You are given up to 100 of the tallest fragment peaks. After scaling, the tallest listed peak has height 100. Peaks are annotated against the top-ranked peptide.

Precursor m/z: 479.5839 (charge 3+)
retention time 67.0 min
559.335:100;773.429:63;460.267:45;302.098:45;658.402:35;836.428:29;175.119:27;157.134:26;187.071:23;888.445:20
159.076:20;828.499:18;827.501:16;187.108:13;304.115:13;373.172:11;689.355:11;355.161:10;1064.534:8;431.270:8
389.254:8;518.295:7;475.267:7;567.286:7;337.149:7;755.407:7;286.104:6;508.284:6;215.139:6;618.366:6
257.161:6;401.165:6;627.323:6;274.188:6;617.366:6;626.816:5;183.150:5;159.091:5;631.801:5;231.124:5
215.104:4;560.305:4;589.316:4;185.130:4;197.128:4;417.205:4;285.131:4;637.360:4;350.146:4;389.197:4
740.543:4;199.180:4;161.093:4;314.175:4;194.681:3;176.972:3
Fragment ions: 431.270: y3; 560.305: y4; 689.355: y5; 836.428: y6; 475.267: y7^2; 1064.534: y8; 626.816: y10^2; 185.130: b2; 567.286: y9-H2O^2; 157.134: a2; 627.323: y10^2 isotope
First choice: ALTSDIFEEQRK
Est. probability: 0.99
Elemental formula: C62H101N17O22; Precursor error: -0.6 ppm; Matched intensity: 16%; Backbone bonds with an ion: 7 of 11; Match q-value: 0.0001; From protein: Ribosyldihydronicotinamide dehydrogenase [quinone] (Nqo2, Q9JI75); Protein positions: 80-91; Organism: Mus musculus; Order not fixed by the main ion series: A1-L2, T3-S4, Q10-K12
Likely interfering peptide: ADDVVWVR, 2+, precursor 480.25. Ions: 175.119: y1; 187.071: b2; 274.188: y2; 302.098: b3; 401.165: b4; 460.267: y3; 559.335: y4; 658.402: y5; 773.429: y6

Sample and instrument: Sampled organism(s): Mus musculus. The enzyme used for digestion was trypsin. Spectra from Orbitrap Exploris 480, fragmentation method HCD.